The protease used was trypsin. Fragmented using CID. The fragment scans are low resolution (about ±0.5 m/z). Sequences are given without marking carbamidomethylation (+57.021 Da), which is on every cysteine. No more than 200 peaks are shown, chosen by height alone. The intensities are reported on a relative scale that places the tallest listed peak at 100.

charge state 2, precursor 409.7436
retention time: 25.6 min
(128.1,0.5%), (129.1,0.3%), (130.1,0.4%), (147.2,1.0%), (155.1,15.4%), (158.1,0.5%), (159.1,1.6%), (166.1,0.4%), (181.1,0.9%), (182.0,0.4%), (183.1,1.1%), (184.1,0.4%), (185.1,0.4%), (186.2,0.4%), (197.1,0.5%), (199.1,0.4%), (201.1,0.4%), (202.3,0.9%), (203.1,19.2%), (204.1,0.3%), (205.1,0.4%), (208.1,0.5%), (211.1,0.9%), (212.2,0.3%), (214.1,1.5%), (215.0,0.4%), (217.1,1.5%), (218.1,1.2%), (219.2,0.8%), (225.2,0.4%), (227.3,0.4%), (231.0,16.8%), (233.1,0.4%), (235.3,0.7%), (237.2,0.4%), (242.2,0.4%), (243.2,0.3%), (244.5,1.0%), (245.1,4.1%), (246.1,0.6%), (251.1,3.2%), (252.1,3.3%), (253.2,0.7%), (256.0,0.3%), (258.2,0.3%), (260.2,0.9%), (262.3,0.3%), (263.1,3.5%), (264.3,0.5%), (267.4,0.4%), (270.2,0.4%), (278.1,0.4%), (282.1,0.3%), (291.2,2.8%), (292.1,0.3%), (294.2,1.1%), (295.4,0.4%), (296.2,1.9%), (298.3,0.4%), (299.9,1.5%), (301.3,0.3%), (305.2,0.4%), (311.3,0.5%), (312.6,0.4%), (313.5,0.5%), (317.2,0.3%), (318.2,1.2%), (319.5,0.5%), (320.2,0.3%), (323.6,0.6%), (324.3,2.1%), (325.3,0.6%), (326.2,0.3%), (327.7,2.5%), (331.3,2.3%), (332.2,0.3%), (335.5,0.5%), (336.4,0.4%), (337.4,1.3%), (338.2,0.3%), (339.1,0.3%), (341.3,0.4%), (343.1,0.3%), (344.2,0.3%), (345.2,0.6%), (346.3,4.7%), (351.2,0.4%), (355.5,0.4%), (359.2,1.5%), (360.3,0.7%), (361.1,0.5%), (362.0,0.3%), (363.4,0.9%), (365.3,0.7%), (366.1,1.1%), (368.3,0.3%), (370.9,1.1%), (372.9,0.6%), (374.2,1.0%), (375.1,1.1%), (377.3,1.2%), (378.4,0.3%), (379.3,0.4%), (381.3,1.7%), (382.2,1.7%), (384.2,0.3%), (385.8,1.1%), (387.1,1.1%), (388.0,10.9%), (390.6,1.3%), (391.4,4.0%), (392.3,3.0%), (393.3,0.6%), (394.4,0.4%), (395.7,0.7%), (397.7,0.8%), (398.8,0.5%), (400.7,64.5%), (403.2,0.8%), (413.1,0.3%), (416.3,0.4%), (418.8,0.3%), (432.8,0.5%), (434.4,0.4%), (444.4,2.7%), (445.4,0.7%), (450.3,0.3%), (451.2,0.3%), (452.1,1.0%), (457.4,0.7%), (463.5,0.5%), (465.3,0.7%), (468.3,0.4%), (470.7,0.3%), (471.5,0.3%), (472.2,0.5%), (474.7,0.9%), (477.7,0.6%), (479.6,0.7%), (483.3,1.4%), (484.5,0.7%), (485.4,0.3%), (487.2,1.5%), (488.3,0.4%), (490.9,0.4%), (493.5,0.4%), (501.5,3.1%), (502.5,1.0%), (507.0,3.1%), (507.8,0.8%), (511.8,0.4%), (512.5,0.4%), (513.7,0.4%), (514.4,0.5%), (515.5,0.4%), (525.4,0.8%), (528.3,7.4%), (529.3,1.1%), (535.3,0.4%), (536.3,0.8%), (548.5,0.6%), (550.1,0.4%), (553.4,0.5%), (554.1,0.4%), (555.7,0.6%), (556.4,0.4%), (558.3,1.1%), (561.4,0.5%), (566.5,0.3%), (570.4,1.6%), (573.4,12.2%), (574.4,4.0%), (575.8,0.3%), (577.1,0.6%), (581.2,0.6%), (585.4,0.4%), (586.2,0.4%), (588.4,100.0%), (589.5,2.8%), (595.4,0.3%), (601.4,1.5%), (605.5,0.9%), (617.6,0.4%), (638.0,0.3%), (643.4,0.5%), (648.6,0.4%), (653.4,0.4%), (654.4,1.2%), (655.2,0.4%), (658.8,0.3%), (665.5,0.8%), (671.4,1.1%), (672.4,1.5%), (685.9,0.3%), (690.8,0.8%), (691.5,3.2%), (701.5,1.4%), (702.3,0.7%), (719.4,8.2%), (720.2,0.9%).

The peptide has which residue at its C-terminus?
Residue: lysine (K).

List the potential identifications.
VMSLGIAK [confident]

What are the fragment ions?
203.1 (a2) | 231.0 (b2) | 251.1 (y5^2) | 331.3 (y3) | 388.0 (y4) | 400.7 (p-H2O^2) | 501.5 (y5) | 502.5 (y5 M+1) | 573.4 (a6) | 588.4 (y6) | 589.5 (y6 M+1) | 719.4 (y7)

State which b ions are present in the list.
b2.

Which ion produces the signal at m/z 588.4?
At m/z 588.4 the ion is y6, which denotes the last 6 residues (SLGIAK), charge 1+.